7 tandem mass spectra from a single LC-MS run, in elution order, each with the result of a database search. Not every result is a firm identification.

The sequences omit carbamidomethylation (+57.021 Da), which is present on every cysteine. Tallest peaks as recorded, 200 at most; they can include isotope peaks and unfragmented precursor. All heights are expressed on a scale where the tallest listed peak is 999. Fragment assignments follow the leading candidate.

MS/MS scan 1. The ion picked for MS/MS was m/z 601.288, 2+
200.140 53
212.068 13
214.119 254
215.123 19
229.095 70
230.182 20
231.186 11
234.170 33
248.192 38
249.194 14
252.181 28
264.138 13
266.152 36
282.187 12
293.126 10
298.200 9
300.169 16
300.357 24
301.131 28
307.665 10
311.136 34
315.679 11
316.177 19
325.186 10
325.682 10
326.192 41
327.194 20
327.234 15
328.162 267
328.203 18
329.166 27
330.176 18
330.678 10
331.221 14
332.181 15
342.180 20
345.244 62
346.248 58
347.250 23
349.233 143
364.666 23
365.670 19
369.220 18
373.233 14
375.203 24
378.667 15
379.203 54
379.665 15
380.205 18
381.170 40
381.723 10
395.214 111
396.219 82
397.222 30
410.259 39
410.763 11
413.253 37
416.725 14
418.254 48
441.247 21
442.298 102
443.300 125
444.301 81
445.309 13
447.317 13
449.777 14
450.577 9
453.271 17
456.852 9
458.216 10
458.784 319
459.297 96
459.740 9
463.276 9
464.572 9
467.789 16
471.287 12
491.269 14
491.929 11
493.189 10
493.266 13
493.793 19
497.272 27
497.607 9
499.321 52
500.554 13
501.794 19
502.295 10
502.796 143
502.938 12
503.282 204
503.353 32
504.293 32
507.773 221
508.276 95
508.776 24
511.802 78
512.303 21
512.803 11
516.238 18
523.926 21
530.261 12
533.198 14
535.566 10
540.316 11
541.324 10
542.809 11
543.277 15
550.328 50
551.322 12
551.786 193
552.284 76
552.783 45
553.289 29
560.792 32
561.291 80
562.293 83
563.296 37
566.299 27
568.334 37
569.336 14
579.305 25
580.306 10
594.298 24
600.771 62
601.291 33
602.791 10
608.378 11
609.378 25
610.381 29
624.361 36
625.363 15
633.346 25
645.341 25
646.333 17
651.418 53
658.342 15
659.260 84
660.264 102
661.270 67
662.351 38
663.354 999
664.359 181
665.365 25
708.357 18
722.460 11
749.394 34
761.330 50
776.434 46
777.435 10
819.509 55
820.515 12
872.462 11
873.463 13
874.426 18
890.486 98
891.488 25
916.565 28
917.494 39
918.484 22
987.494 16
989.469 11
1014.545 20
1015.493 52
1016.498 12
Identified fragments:
  282.187 y2
  369.220 y3
  761.330 y6
  381.170 y6++
  214.119 b2
  328.162 b3
  441.247 b4
  566.299 y5-H3PO4
  663.354 y6-H3PO4
  332.181 y6-H3PO4++
  776.434 y7-H3PO4
  890.486 y8-H3PO4
  311.136 b3-NH3
  300.169 a3
  413.253 a4
  601.291 prec++
  325.186 internal NIP
  342.180 internal NNI
  215.123 b2 13C
  329.166 b3 13C
  664.359 y6-H3PO4 13C
  665.365 y6-H3PO4 13C2
  777.435 y7-H3PO4 13C
  891.488 y8-H3PO4 13C
Candidate: VNNIPS(ph)QSTR(+6)
How sure: 0.95
Calculated monoisotopic mass: 1200.5595 Da | Source protein: Breast cancer type 1 susceptibility protein (BRCA1, P38398) | Order not shown by the fragments: V1-N2, P5-Q7, T9-R10

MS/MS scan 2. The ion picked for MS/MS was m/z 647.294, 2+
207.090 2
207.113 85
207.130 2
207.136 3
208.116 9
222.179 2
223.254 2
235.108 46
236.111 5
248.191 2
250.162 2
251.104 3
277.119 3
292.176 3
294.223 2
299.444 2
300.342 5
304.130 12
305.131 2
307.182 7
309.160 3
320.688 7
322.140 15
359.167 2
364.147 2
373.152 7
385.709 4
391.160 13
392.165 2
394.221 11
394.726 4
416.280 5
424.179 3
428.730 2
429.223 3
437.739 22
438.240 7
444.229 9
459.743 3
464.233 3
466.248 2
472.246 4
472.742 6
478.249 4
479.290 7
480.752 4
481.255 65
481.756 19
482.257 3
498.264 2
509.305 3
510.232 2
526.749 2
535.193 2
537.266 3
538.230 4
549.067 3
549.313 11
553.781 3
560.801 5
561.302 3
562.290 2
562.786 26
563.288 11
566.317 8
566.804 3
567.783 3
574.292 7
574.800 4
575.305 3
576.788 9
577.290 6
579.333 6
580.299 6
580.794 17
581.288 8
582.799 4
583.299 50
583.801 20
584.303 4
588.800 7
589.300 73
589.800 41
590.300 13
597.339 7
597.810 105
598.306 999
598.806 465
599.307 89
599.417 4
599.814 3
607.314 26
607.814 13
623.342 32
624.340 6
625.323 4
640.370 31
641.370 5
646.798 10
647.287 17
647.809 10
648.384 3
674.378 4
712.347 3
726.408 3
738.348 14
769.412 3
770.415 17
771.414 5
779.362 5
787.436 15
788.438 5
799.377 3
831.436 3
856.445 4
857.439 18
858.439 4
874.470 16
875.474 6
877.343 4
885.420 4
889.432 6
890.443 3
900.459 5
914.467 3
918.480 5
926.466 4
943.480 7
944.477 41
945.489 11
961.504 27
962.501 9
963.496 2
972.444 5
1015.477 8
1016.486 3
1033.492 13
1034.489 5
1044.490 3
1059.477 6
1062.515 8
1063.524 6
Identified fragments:
  738.348 y7
  885.420 y8
  972.444 y9
  1059.477 y10
  235.108 b2
  322.140 b3
  889.432 b9
  250.162 y2-H3PO4
  307.182 y3-H3PO4
  292.176 y6-H3PO4++
  640.370 y7-H3PO4
  320.688 y7-H3PO4++
  787.436 y8-H3PO4
  394.221 y8-H3PO4++
  874.470 y9-H3PO4
  437.739 y9-H3PO4++
  961.504 y10-H3PO4
  481.255 y10-H3PO4++
  562.786 y11-H3PO4++
  304.130 b3-H2O
  391.160 b4-H2O
  538.230 b5-H2O
  1015.477 b11-H3PO4
  207.113 a2
  598.306 prec-H3PO4++
  251.104 internal YS
  208.116 a2 13C
  236.111 b2 13C
  305.131 b3-H2O 13C
  392.165 b4-H2O 13C
  394.726 y8-H3PO4++ 13C
  438.240 y9-H3PO4++ 13C
  481.756 y10-H3PO4++ 13C
  482.257 y10-H3PO4++ 13C2
  563.288 y11-H3PO4++ 13C
  598.806 prec-H3PO4++ 13C
  599.307 prec-H3PO4++ 13C2
  599.814 prec-H3PO4++ 13C3
  641.370 y7-H3PO4 13C
  788.438 y8-H3PO4 13C
  875.474 y9-H3PO4 13C
  962.501 y10-H3PO4 13C
  963.496 y10-H3PO4 13C2
  1016.486 b11-H3PO4 13C
Candidate: AYSSFGGGR(+6)GS(ph)R(+6)
How sure: 0.90
Calculated monoisotopic mass: 1292.5702 Da | Source protein: Eukaryotic translation initiation factor 4H (EIF4H, Q15056) | Order not shown by the fragments: A1-Y2, G6-R9, G10-R12

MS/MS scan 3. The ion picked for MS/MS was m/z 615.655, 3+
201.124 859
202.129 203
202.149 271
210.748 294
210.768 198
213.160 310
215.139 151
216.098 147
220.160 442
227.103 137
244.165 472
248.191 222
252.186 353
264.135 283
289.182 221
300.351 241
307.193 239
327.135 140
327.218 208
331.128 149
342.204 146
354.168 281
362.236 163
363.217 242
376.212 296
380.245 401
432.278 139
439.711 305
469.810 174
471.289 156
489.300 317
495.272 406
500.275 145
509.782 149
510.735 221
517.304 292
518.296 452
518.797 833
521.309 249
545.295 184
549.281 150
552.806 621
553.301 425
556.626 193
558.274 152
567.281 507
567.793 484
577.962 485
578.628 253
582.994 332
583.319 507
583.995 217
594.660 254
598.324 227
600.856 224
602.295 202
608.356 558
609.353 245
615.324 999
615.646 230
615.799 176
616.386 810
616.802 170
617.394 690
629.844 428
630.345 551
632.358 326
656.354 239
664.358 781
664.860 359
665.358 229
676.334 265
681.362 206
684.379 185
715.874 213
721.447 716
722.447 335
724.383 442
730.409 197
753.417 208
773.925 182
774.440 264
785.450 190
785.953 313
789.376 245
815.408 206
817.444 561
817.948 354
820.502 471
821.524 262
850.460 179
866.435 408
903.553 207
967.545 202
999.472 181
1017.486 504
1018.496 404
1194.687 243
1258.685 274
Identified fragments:
  252.186 y2
  380.245 y3
  495.272 y4
  608.356 y5
  721.447 y6
  820.502 y7
  967.545 y8
  552.806 y9++
  1258.685 y11
  629.844 y11++
  866.435 y15++
  577.962 y15+++
  201.124 b2
  439.711 b8++
  362.236 y3-H2O
  363.217 y3-NH3
  903.553 y8-CH4SO
  1194.687 y11-CH4SO
  664.358 y12-H3PO4++
  730.409 y13-H3PO4++
  773.925 y14-H3PO4++
  817.444 y15-H3PO4++
  489.300 b5-H3PO4
  582.994 prec-H3PO4+++
  289.182 internal SSK(+4)-H2O
  307.193 internal SSK(+4)
  342.204 internal ILD
  202.129 b2 13C
  630.345 y11++ 13C
  664.860 y12-H3PO4++ 13C
  665.358 y12-H3PO4++ 13C2
  722.447 y6 13C
  817.948 y15-H3PO4++ 13C
Candidate: ISSK(+4)S(ph)PGHM(ox)VILDQTK(+4)
How sure: 0.98
Calculated monoisotopic mass: 1843.9355 Da | Source protein: SAFB-like transcription modulator (SLTM, Q9NWH9) | Order not shown by the fragments: S3-S5, P6-G7, T15-K16

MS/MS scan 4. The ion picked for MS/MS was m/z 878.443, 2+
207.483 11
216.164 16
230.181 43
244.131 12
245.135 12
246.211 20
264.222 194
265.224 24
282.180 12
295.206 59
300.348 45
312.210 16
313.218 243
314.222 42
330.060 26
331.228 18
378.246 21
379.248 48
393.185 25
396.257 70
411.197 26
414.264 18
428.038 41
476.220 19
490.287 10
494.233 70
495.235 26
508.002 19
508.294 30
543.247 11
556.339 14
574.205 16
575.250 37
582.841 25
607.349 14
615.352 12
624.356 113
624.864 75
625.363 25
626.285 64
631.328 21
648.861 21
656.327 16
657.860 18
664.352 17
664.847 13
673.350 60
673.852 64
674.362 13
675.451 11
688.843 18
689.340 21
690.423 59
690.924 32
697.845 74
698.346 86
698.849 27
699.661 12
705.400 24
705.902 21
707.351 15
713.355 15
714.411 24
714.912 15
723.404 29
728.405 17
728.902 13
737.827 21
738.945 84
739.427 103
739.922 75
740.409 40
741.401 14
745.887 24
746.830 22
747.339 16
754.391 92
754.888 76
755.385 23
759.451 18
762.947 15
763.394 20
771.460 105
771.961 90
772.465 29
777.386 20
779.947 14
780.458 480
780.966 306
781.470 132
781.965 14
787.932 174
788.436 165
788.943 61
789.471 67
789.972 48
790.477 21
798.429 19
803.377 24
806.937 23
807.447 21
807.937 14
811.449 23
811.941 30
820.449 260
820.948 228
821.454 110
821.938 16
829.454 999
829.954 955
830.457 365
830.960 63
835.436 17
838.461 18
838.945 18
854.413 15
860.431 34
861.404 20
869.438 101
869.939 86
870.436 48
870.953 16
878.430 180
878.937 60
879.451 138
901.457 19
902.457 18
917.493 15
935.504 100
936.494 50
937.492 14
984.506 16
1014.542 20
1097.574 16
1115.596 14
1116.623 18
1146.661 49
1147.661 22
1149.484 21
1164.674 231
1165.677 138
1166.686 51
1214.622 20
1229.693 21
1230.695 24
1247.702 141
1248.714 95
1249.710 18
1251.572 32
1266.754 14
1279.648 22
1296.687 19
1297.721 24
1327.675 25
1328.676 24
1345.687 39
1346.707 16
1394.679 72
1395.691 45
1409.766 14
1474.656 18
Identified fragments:
  264.222 y2
  379.248 y3
  508.294 y4
  935.504 y9
  1164.674 y11
  582.841 y11++
  1345.687 y12
  673.350 y12++
  787.932 y14++
  411.197 b3
  746.830 b13++
  803.377 b14++
  246.211 y2-H2O
  490.287 y4-H2O
  917.493 y9-H2O
  1146.661 y11-H2O
  1247.702 y12-H3PO4
  1327.675 y12-H2O
  624.356 y12-H3PO4++
  664.352 y12-H2O++
  690.423 y13-H3PO4++
  738.945 y14-H3PO4++
  313.218 b3-H3PO4
  393.185 b3-H2O
  494.233 b4-H3PO4
  574.205 b4-H2O
  723.404 b6-H3PO4
  1279.648 b12-H3PO4
  1394.679 b13-H3PO4
  1474.656 b13-H2O
  697.845 b13-H3PO4++
  737.827 b13-H2O++
  754.391 b14-H3PO4++
  829.454 prec-H3PO4++
  869.438 prec-H2O++
  230.181 internal PK(+4)
  265.224 y2 13C
  314.222 b3-H3PO4 13C
  495.235 b4-H3PO4 13C
  673.852 y12++ 13C
  690.924 y13-H3PO4++ 13C
  698.346 b13-H3PO4++ 13C
  698.849 b13-H3PO4++ 13C2
  754.888 b14-H3PO4++ 13C
  755.385 b14-H3PO4++ 13C2
  788.436 y14++ 13C
  788.943 y14++ 13C2
  829.954 prec-H3PO4++ 13C
  830.457 prec-H3PO4++ 13C2
  830.960 prec-H3PO4++ 13C3
  869.939 prec-H2O++ 13C
  870.436 prec-H2O++ 13C2
  1147.661 y11-H2O 13C
  1165.677 y11 13C
  1166.686 y11 13C2
  1248.714 y12-H3PO4 13C
  1249.710 y12-H3PO4 13C2
  1328.676 y12-H2O 13C
  1395.691 b13-H3PO4 13C
Candidate: T(ph)PK(+4)T(ph)PK(+4)GPSSVEDIK(+4)
How sure: 0.99
Calculated monoisotopic mass: 1754.8646 Da | Source protein: Nucleophosmin (NPM1, P06748) | Order not shown by the fragments: P2-K3, P5-K6, G7-V11

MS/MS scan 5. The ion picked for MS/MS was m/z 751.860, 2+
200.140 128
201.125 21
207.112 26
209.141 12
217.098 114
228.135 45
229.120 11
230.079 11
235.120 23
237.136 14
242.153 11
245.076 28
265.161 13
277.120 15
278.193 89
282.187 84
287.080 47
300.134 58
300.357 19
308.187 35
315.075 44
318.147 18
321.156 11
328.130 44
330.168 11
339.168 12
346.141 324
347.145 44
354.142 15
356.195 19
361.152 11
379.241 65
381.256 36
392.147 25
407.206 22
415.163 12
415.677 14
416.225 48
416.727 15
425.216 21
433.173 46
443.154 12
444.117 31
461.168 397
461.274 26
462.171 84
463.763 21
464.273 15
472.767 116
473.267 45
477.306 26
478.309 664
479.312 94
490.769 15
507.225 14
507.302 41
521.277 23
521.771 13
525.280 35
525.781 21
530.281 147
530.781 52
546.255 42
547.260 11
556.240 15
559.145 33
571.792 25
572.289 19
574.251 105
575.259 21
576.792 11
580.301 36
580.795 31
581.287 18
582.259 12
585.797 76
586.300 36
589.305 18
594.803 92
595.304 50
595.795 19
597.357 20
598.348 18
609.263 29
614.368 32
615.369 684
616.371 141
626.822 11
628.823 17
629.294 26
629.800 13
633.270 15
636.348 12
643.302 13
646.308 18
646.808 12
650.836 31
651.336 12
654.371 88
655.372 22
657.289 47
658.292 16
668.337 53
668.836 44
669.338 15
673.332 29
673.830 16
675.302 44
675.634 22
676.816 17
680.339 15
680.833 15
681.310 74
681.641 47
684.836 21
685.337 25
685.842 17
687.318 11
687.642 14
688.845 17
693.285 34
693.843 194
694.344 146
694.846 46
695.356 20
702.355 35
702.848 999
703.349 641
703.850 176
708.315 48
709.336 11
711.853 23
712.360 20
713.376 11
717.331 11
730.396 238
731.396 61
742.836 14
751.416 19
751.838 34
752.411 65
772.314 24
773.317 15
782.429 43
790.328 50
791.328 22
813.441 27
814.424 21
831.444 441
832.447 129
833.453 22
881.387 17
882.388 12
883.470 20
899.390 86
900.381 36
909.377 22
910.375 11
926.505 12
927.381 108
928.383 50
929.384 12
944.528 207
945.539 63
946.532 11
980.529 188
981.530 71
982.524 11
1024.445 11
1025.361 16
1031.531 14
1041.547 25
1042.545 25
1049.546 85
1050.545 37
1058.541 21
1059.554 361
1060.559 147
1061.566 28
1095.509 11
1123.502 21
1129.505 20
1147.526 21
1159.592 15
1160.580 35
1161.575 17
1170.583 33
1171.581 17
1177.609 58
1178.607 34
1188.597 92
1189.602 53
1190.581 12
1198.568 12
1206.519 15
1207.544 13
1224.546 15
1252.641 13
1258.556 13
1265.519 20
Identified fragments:
  278.193 y2
  379.241 y3
  507.302 y4
  654.371 y5
  782.429 y6
  883.470 y7
  980.529 y8
  490.769 y8++
  1147.526 y9
  228.135 b2
  356.195 b3
  1049.546 y9-H3PO4
  1129.505 y9-H2O
  525.280 y9-H3PO4++
  1177.609 y10-H3PO4
  1258.556 y10-NH3
  589.305 y10-H3PO4++
  629.294 y10-H2O++
  339.168 b3-NH3
  425.216 b4-H3PO4
  200.140 a2
  525.781 y9-H3PO4++ 13C
  629.800 y10-H2O++ 13C
  655.372 y5 13C
  981.530 y8 13C
  1050.545 y9-H3PO4 13C
  1178.607 y10-H3PO4 13C
Candidate: NLQS(ph)PTQFQTPR(+6)
How sure: 0.90
Calculated monoisotopic mass: 1501.7022 Da | Source protein: Serine/threonine-protein kinase ULK1 (ULK1, O75385) | Order not shown by the fragments: N1-L2, P11-R12

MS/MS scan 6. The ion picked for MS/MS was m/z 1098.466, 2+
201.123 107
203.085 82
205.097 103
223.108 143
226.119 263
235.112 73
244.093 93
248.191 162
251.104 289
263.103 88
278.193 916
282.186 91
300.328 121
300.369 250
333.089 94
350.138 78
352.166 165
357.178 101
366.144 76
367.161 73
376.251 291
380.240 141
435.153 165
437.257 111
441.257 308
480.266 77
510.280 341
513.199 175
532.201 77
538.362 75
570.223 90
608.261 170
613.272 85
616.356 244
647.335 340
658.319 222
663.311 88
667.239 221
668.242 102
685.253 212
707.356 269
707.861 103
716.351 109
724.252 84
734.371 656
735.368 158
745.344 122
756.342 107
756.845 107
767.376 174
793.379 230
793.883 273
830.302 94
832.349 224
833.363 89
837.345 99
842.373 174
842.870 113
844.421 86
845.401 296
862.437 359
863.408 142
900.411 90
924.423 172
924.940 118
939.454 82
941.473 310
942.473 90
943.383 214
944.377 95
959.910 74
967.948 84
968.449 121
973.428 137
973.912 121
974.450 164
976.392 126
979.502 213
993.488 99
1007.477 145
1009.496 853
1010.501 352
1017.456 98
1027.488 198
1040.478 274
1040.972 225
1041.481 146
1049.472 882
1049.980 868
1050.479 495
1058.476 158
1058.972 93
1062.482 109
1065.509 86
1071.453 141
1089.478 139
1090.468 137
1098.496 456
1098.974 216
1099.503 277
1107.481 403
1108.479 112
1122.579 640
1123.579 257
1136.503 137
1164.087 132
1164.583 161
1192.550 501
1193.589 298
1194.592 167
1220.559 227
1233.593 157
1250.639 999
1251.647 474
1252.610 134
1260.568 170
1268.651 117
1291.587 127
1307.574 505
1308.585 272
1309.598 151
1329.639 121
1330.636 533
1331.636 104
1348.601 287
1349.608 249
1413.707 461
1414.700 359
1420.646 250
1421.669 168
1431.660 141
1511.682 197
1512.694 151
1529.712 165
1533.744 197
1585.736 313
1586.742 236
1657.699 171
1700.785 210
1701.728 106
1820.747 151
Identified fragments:
  278.193 y2
  441.257 y3
  608.261 y4
  832.349 y6
  1107.481 y8
  1220.559 y9
  1291.587 y10
  1348.601 y11
  1511.682 y12
  756.342 y12++
  842.373 y14++
  973.428 y16++
  251.104 b2
  513.199 b4
  570.223 b5
  685.253 b6
  510.280 y4-H3PO4
  647.335 y5-H3PO4
  734.371 y6-H3PO4
  862.437 y7-H3PO4
  943.383 y7-NH3
  1009.496 y8-H3PO4
  1090.468 y8-NH3
  1122.579 y9-H3PO4
  1250.639 y11-H3PO4
  1413.707 y12-H3PO4
  707.356 y12-H3PO4++
  1585.736 y14-H3PO4
  793.379 y14-H3PO4++
  833.363 y14-H2O++
  1700.785 y15-H3PO4
  924.423 y16-H3PO4++
  967.948 y17-H3PO4++
  667.239 b6-H2O
  830.302 b7-H2O
  1071.453 b10-H2O
  1657.699 b15-H3PO4
  1820.747 b16-H3PO4
  223.108 a2
  1049.472 prec-H3PO4++
  1089.478 prec-H2O++
  263.103 internal FD
  350.138 internal SFD
  435.153 internal FDGD
  668.242 b6-H2O 13C
  707.861 y12-H3PO4++ 13C
  735.368 y6-H3PO4 13C
  756.845 y12++ 13C
  793.883 y14-H3PO4++ 13C
  842.870 y14++ 13C
  968.449 y17-H3PO4++ 13C
  1010.501 y8-H3PO4 13C
  1049.980 prec-H3PO4++ 13C
  1050.479 prec-H3PO4++ 13C2
  1108.479 y8 13C
  1123.579 y9-H3PO4 13C
  1251.647 y11-H3PO4 13C
  1349.608 y11 13C
  1414.700 y12-H3PO4 13C
  1512.694 y12 13C
  1586.742 y14-H3PO4 13C
Candidate: YSFDGDYGALFQSHS(ph)YPR(+6)
How sure: 0.99
Calculated monoisotopic mass: 2194.9093 Da | Source protein: Leucine-rich repeat and fibronectin type III domain-containing protein 1 (LRFN1, Q9P244) | Order not shown by the fragments: Y1-S2, F3-D4, F11-Q12, S13-H14, P17-R18

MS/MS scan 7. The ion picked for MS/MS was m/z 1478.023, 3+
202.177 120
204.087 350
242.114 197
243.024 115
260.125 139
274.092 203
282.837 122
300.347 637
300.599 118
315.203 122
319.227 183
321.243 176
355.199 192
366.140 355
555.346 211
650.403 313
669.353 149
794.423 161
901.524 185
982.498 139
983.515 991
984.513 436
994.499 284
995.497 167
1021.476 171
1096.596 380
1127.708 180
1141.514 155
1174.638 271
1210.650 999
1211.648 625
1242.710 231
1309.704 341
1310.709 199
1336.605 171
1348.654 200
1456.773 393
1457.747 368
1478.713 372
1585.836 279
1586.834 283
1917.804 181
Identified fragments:
  321.243 y3
  555.346 y5
  983.515 y9
  1096.596 y10
  1210.650 y11
  1309.704 y12
  1456.773 y13
  1585.836 y14
  260.125 b3
  901.524 b9
  1127.708 b11
  1242.710 b12
  794.423 y7-NH3
  1021.476 y18-NH3++
  242.114 b3-H2O
  355.199 b4-H2O
  984.513 y9 13C
  1211.648 y11 13C
  1310.709 y12 13C
  1586.834 y14 13C
Candidate: TASIK(+4)PEVALLDTQDMENMS(ph)DDDGWEFVNLGDQQSFGIK(+4)
How sure: 0.70
Alternatives: TASIK(+4)PEVALLDT(ph)QDMENMSDDDGWEFVNLGDQQSFGIK(+4) - 0.20
Source protein: Importin-5 (IPO5, O00410)

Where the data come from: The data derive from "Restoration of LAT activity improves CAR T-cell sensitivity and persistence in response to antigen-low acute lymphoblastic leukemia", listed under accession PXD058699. This one is from Homo sapiens. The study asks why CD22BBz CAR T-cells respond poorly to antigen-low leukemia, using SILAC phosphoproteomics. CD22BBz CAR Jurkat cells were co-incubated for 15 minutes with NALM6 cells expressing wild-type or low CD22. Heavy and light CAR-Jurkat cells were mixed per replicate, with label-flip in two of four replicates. Recorded for this sample: strain: Jurkat (CD22BBz CAR clone) co-incubated with NALM6; material: cells; time: 15 min co-incubation; extract: phosphopeptides (TiO2 and Fe-NTA enrichment); fraction: high pH fraction 11. Digestion protease: trypsin. The instrument in this experiment was Q Exactive HF-X; ions were fragmented by HCD.